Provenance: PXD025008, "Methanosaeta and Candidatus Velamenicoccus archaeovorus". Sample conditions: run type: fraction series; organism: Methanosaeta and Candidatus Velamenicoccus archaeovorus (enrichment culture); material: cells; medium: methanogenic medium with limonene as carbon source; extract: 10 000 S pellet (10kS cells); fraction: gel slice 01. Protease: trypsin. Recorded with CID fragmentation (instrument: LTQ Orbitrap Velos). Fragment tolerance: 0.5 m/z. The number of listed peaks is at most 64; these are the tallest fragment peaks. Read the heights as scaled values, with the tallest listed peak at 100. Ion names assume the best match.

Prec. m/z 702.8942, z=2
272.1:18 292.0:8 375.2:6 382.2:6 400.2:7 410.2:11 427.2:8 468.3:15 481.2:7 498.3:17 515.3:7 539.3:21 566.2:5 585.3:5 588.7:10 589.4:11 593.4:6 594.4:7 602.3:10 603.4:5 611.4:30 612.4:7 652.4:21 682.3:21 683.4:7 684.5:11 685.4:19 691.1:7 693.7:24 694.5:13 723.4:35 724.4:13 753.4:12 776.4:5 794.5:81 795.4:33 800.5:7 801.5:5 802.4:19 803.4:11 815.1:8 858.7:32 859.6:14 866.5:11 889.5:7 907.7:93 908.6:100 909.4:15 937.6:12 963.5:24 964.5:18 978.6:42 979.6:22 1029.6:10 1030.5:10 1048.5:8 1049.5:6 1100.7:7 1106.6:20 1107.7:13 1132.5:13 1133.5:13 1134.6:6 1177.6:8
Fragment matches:
y9	907.7
y8	794.5
y10	978.6
y7	723.4
y8 iso1	795.4
b7	611.4
precursor-H2O(2+)	693.7
y10 iso1	979.6
y5	539.3
y6	652.4
b8	682.3
y11	1106.6
b6	498.3
y4	468.3
y7 iso1	724.4
y11 iso1	1107.7
b9	753.4
b11	937.6
b10	866.5
y12(2+)	589.4
b5-NH3	410.2
b5	427.2
y12	1177.6
b6-NH3	481.2
y9-H2O	889.5
b8 iso1	683.4
b7 iso1	612.4
b7-NH3	594.4
b12	1100.7
b7-H2O	593.4
y8-H2O	776.4
Peptide candidates:
  IGGAQAIAALAYGTK	confident, 99%
Modifications: none
Chemical formula: C63H105N17O19
Theoretical neutral mass: 1403.7773 Da
Cleavages seen: 10 of 14
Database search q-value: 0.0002
Precursor neutral mass: 1403.774 Da